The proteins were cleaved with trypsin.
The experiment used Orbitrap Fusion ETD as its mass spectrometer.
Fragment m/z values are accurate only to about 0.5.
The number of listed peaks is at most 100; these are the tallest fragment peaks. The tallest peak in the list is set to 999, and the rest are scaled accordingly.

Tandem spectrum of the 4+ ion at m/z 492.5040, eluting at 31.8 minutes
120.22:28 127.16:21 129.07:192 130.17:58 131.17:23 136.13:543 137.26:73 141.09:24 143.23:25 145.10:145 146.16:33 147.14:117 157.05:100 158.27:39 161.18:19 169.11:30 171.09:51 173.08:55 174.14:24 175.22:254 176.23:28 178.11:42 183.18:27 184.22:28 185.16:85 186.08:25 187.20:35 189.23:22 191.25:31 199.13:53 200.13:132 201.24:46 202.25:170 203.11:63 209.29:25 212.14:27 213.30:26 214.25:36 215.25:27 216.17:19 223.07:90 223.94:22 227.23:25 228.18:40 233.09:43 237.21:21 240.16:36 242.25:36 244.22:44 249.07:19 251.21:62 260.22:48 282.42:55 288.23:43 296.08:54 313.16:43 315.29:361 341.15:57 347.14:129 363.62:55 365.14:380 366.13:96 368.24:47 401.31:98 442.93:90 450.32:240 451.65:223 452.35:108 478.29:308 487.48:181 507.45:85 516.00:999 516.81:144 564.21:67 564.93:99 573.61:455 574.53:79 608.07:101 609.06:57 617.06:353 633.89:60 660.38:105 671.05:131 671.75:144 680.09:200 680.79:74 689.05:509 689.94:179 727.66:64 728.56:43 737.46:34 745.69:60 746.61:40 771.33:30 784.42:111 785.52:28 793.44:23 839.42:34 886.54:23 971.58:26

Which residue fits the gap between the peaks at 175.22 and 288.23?
The gap equals 113.01 and corresponds to leucine or isoleucine (L/I), which has a residue mass of 113.08.

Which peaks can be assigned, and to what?
175.22 is y1 | 288.23 is y2 | 315.29 is y5^2+ | 401.31 is y7^2+ | 487.48 is y9^2+ | 516.00 is y10^2+ | 573.61 is y11^2+ | 617.06 is y12^2+ | 660.38 is y13^2+ | 689.05 is y14^2+ | 251.21 is b2 | 365.14 is b3 | 478.29 is b4 | 157.05 is y1-18 | 784.42 is y7-17 | 608.07 is y12-18^2+ | 680.09 is y14-18^2+ | 347.14 is b3-18 | 223.07 is a2 | 450.32 is a4 | 136.13 is immonium Y | 366.13 is b3 isotope | 785.52 is y7-17 isotope

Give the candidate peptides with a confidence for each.
YSNLIGSSDGATGDRGKLR, probability 99%

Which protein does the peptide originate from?
Pectate lyase (SAMN02927916_1365, A0ABY0LHB7, Flavobacterium anhuiense), residues 228 to 246.